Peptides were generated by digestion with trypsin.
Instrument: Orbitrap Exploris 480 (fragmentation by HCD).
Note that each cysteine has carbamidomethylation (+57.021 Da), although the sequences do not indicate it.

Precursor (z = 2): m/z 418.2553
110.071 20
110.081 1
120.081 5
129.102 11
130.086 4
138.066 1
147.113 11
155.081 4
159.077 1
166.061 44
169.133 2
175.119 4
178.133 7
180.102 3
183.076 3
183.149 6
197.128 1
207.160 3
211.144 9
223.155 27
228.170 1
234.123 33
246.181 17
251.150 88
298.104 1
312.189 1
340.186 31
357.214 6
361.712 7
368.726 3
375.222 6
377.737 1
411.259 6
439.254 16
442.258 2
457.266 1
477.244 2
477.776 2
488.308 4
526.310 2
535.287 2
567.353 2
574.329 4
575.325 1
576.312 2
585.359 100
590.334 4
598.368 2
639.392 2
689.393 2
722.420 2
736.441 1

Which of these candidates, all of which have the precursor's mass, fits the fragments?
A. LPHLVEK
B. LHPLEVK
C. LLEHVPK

(B)
The b and y ion matches total 7 for A, 10 for B and 4 for C.

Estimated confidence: almost certain
Marked peaks:
147.113  y1
246.181  y2
375.222  y3
488.308  y4
585.359  y5
722.420  y6
361.712  y6²⁺
251.150  b2
590.334  b5
689.393  b6
129.102  y1-H2O
130.086  y1-NH3
228.170  y2-H2O
357.214  y3-H2O
567.353  y5-H2O
223.155  a2
183.149  internal-PL-CO
211.144  internal-PL
340.186  internal-PLE
439.254  internal-PLEV
477.244  internal-HPLE
110.071  imm. H